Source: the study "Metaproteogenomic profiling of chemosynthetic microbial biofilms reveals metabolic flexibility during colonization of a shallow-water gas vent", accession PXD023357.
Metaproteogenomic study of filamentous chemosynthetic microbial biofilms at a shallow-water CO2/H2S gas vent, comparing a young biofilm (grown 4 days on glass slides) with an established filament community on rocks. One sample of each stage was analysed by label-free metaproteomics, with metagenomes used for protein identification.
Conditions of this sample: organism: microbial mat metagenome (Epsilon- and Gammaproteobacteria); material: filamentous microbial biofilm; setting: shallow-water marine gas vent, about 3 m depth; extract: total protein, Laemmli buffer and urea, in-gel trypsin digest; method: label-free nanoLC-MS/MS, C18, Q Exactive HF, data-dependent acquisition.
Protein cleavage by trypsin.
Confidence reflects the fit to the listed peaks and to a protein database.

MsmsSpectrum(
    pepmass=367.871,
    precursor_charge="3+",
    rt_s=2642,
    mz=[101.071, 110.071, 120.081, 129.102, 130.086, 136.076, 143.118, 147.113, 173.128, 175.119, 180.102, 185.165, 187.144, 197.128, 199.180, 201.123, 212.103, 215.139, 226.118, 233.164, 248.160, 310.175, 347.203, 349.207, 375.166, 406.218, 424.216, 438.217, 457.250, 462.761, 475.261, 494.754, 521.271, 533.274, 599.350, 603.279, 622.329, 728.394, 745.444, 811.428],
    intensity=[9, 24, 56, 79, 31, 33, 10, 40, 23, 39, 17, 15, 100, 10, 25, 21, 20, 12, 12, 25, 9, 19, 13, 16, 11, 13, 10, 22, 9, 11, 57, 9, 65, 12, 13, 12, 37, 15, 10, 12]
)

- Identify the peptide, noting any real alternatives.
  1. IIM[Oxidation]EHITTK, probability 0.99

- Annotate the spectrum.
  y1 (147.113), y2 (248.160), y3 (349.207), y5 (599.350), y6 (728.394), y7++ (438.217), y8++ (494.754), y1-H2O (129.102), y1-NH3 (130.086), y7-CH4SO (811.428), y7-CH4SO++ (406.218), y8-CH4SO++ (462.761), a2 (199.180), imm(H) (110.071)

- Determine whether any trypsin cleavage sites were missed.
  No site was missed.

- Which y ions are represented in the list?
  y1, y2, y3, y5, y6, y7 and y8.